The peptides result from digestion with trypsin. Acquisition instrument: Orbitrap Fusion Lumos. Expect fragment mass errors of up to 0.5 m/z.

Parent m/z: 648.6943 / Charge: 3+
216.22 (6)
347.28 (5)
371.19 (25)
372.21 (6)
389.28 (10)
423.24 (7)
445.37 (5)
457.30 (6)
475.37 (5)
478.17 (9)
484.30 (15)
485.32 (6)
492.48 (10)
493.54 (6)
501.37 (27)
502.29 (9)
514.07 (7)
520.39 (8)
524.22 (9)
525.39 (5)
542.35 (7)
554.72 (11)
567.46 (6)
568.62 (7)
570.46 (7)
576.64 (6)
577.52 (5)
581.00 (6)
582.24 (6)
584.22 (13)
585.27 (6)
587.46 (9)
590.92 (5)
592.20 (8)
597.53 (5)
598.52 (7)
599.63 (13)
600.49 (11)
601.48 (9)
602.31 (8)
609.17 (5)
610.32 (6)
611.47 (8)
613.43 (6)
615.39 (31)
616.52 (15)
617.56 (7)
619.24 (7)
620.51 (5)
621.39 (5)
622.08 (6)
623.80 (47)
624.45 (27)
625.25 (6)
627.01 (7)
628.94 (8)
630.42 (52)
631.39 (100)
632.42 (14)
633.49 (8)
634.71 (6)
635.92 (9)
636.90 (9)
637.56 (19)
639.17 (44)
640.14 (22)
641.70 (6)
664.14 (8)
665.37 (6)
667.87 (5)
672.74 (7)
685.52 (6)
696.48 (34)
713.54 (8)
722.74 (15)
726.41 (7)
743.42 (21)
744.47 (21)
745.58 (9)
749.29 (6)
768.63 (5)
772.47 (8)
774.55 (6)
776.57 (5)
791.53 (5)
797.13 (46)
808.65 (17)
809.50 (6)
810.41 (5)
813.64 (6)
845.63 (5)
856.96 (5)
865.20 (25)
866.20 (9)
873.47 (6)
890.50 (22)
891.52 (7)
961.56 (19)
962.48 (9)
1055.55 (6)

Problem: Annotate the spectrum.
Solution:
y4: 501.37
y5 +N: 615.39
y6 +Q: 743.42
y7 +F: 890.50
y8 +A: 961.56
y11++ +KAV: 630.42
y13++ +ID: 744.47
y14++ +K: 808.65
y15++ +L: 865.20
b2 +SQ: 216.22
b4 +LK: 457.30
b5 +I: 570.46
b6 +D: 685.52
b7 +K: 813.64
b9++ +AV: 492.48
b13++: 722.74
y4-NH3: 484.30
y6-NH3: 726.41
y7-NH3: 873.47
y4-NH3 iso1: 485.32
y4 iso1: 502.29
y5 iso1: 616.52
y7 iso1: 891.52
y8 iso1: 962.48

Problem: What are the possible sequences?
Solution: SQLKIDKAVAFQNPQTR, 0.99